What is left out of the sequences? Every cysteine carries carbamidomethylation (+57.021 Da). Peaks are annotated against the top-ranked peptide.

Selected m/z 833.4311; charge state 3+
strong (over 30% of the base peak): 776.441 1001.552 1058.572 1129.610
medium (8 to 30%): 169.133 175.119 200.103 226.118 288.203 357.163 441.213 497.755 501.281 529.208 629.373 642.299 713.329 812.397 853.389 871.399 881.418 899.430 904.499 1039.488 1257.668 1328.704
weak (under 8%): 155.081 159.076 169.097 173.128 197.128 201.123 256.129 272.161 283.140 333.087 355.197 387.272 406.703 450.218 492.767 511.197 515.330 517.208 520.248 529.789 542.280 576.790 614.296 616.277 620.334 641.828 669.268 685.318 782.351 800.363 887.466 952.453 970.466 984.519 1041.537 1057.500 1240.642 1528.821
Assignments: 175.119 -> y1+ +R, 288.203 -> y2+ +L, 387.272 -> y3+ +V, 515.330 -> y4+ +Q, 629.373 -> y5+ +N, 776.441 -> y6+ +F, 904.499 -> y7+ +Q, 1001.552 -> y8+ +P, 501.281 -> y8++, 1058.572 -> y9+ +G, 529.789 -> y9++, 1129.610 -> y10+ +A, 1257.668 -> y11+ +Q, 1328.704 -> y12+ +A, 1528.821 -> y14+ +SL, 159.076 -> b2+ +SA, 256.129 -> b3+ +P, 355.197 -> b4+ +V, 800.363 -> b8+, 871.399 -> b9+ +A, 970.466 -> b10+ +V, 1057.500 -> b11+ +S, 887.466 -> y7-NH3+, 984.519 -> y8-NH3+, 492.767 -> y8-NH3++, 1041.537 -> y9-NH3+, 1240.642 -> y11-NH3+, 669.268 -> b7-H2O+, 782.351 -> b8-H2O+, 853.389 -> b9-H2O+, 952.453 -> b10-H2O+, 1039.488 -> b11-H2O+, 155.081 -> int(GP), 169.097 -> int(AP), 169.133 -> int(PV-CO), 173.128 -> int(SL-CO), 197.128 -> int(PV), 200.103 -> int(AQ), 201.123 -> int(SL), 226.118 -> int(PQ), 272.161 -> int(SLA), 283.140 -> int(GPQ), 333.087 -> int(CGD), 529.208 -> int(PVCGD)
Possible peptides:
  SAPVCGDLAVSLAQAGPQFNQVLR [0.99]
PTMs: only the fixed ones | Elemental formula: C108H176N32O34S | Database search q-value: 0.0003 | Precursor neutral mass: 2497.271 Da | Order taken from the database: S1-A2, C5-L8

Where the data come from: Organism: Arabidopsis thaliana. Digestion of the proteins employed trypsin.